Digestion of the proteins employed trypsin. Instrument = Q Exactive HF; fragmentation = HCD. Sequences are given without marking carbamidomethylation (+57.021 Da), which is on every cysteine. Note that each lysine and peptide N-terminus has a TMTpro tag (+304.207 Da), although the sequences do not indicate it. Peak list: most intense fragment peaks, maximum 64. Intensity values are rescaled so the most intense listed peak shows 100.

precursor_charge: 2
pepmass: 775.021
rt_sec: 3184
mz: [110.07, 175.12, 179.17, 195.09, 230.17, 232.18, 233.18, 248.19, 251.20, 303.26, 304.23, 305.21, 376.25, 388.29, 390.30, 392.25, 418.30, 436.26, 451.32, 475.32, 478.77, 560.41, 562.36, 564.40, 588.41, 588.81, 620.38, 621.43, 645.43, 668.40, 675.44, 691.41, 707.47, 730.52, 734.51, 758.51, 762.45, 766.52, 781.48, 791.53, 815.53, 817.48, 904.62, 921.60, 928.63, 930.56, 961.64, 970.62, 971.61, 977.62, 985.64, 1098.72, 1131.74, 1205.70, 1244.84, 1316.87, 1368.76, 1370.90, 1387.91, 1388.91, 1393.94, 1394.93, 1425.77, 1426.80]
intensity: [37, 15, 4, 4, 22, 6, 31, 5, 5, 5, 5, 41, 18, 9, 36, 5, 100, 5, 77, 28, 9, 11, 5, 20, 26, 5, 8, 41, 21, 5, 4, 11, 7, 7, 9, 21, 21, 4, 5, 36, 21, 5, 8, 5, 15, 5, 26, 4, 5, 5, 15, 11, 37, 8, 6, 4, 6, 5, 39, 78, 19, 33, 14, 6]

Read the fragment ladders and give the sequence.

The uncharged mass of the precursor at m/z 775.021 (2+) is 1548.027 Da.

Stepping through the y ions from the C-terminus, beginning from water plus a proton (19.018):
y1 451.32: +432.30 = K(+304.21)
y2 564.40: +113.08 = L/I
y3 621.43: +57.03 = G
y4 734.51: +113.08 = L/I
y5 791.53: +57.02 = G
y6 904.62: +113.09 = L/I
y7 961.64: +57.02 = G
y9 1131.74: +170.10 = a gap (could be A + V, or G + L/I, in either order)
Going from the last y ion to the whole peptide (MH+): 417.29 = L/I with the terminal +304.21

With a proton (1.007) as the starting point, the b ladder from the N-terminus reads:
b1 418.30: +417.29 = L/I with the terminal +304.21
b2 475.32: +57.02 = G
b3 588.41: +113.09 = L/I
b4 645.43: +57.02 = G
b5 758.51: +113.08 = L/I
b6 815.53: +57.02 = G
b8 985.64: +170.11 = a gap (could be A + V, or G + L/I, in either order)
b9 1098.72: +113.08 = L/I
How far from the last b ion to MH+ minus water? 432.30 = K(+304.21)

The spectrum is assigned to LGLGLGLGLK, calculated mass 1548.026 Da. The steps do not tell L from I, so the letters chosen there are not shown by the ladders.

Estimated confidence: 99%
Annotation: 418.30 = b1; 451.32 = y1; 305.21 = intact tag; 621.43 = y3; 1131.74 = y9; 390.30 = a1; 791.53 = y5; 475.32 = b2; 961.64 = y7; 588.41 = b3; 645.43 = b4; 815.53 = b6; 758.51 = b5; 564.40 = y2; 985.64 = b8; 560.41 = a3; 1098.72 = b9; 734.51 = y4; 904.62 = y6; 730.52 = a5